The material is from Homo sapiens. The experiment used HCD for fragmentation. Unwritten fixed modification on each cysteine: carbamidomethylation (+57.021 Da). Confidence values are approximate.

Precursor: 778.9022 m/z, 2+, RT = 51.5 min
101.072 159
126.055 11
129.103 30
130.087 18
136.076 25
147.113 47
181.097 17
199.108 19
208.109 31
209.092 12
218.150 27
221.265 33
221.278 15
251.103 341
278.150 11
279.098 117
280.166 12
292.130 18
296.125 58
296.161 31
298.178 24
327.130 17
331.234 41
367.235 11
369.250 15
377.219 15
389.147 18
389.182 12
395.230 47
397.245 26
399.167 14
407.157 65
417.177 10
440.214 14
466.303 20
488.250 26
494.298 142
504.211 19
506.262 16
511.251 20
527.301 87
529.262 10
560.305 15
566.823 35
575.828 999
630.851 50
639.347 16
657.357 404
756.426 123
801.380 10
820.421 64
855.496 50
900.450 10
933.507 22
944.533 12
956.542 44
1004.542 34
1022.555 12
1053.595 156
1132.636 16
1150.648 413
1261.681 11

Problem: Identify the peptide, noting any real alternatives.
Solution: N[+0.9840]YQPPTVVPGGDLAK 98%

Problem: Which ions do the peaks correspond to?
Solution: 101.072: imm(Q), 129.103: y1-H2O, 130.087: y1-NH3, 136.076: imm(Y), 147.113: y1, 181.097: int. PT-H2O, 199.108: int. PT, 218.150: y2, 251.103: a2, 278.150: int. PPT-H2O, 279.098: b2, 280.166: int. PTV-H2O, 292.130: int. YQ, 296.161: int. PPT, 298.178: int. PTV, 327.130: int. PGGD, 331.234: y3, 389.147: b3-H2O, 389.182: int. YQP, 395.230: int. PPTV, 397.245: int. PTVV, 407.157: b3, 440.214: int. PGGDL, 494.298: int. PPTVV, 504.211: b4, 511.251: int. PGGDLA, 527.301: y11(2+), 560.305: y6, 566.823: y12-H2O(2+), 575.828: y12(2+), 630.851: y13-H2O(2+), 639.347: y7-H2O, 657.357: y7, 756.426: y8, 801.380: b7, 855.496: y9, 900.450: b8, 956.542: y10, 1053.595: y11, 1132.636: y12-H2O, 1150.648: y12, 1261.681: y13-NH3

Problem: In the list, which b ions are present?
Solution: b2, b3, b4, b7 and b8.